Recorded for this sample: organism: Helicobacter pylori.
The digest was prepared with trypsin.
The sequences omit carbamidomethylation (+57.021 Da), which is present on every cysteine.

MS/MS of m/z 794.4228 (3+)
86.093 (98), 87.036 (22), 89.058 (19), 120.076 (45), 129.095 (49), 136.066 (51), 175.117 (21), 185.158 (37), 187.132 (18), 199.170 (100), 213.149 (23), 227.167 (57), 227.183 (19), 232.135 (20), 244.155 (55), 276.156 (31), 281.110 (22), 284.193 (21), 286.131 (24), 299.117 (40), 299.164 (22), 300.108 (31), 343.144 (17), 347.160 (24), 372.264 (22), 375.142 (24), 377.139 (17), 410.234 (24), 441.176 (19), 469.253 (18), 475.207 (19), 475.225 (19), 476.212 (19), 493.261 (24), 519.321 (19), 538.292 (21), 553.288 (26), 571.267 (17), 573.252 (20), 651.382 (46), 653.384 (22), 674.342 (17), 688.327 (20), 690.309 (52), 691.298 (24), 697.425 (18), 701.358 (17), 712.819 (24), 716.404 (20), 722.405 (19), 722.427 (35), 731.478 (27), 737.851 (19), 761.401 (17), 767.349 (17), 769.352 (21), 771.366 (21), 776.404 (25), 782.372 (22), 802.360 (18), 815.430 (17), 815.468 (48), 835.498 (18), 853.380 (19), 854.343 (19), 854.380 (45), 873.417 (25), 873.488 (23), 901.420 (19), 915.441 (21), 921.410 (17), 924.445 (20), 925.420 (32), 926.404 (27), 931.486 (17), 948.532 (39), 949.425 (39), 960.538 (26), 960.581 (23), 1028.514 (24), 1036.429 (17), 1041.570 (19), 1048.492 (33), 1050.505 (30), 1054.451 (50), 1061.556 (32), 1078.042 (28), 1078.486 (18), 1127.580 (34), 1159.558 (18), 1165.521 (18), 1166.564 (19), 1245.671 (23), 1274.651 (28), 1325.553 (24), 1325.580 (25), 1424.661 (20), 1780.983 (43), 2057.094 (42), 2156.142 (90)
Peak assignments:
y3 372.264
y4 519.321
y6 731.478
y8 960.538
y16^2 1028.514
y17^2 1078.042
b9 1127.580
b10 1274.651
y14 1780.983
Proposed sequence: LLVCDIREQFFNDVLFKPK
Posterior probability: 90%
Chemical formula: C111H173N27O29S
Monoisotopic mass: 2380.2613 Da
Neutral mass: 2380.247 Da
Residues the ladder does not order: C4-D5, I6-Q9, N12-D13, V14-L15, K17-K19